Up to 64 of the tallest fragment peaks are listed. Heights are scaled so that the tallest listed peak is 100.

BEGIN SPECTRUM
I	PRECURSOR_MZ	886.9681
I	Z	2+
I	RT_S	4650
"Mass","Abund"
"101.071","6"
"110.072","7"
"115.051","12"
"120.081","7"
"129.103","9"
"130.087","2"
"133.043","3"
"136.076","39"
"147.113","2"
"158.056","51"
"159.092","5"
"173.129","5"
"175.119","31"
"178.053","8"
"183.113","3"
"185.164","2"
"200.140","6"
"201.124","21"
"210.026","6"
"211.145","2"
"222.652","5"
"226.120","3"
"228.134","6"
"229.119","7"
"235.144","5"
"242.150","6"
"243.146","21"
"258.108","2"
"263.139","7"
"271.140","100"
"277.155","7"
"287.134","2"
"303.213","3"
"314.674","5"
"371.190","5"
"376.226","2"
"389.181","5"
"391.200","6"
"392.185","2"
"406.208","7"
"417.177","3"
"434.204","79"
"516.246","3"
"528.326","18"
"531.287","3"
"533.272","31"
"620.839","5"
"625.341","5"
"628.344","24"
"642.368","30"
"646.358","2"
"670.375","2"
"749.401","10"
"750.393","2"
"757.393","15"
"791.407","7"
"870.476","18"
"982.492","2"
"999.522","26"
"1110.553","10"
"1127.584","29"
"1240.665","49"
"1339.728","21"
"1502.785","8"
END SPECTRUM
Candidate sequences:
#1 (carb)-NIYVLQELDNPGAKR: 99%
Formula: C77H125N23O25
Calculated mass: 1771.9217 Da
Precursor mass error: -0.0 ppm
Cleavages seen: 12 of 14
Protein: X-ray repair cross-complementing protein 6 (XRCC6, P12956)
Protein's organism: Homo sapiens
Precursor neutral mass: 1771.922 Da
Residues the ladder does not order: P11-A13
Ions assigned:
b2	271.14
b3	434.20
b1	158.06
y11	1240.67
imm(Y)	136.08
b4	533.27
y1	175.12
y6	642.37
y10	1127.58
y9	999.52
b5-H2O	628.34
internal-LD-CO	201.12
y12	1339.73
a2	243.15
y5	528.33
y8	870.48
y7	757.39
y10-NH3	1110.55
y13	1502.79
b14-NH3^2	791.41
internal-YV	263.14
a3	406.21
internal-LD	229.12
internal-IY	277.16
internal-AK	200.14
internal-LQ	242.15
imm(Q)	101.07
internal-YV-CO	235.14
y11^2	620.84
internal-LQE	371.19
y6-NH3	625.34
internal-PGA	226.12
y2	303.21
b4-NH3	516.25
b3-NH3	417.18
internal-IYV	376.23
y12^2	670.38
internal-QE	258.11
y9-NH3	982.49
b5	646.36

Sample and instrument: Sample origin: Homo sapiens. Experimental condition: material: colon tissue; method: LC-MS/MS, Q Exactive HF. Digestion was done with trypsin. Fragmentation used: HCD.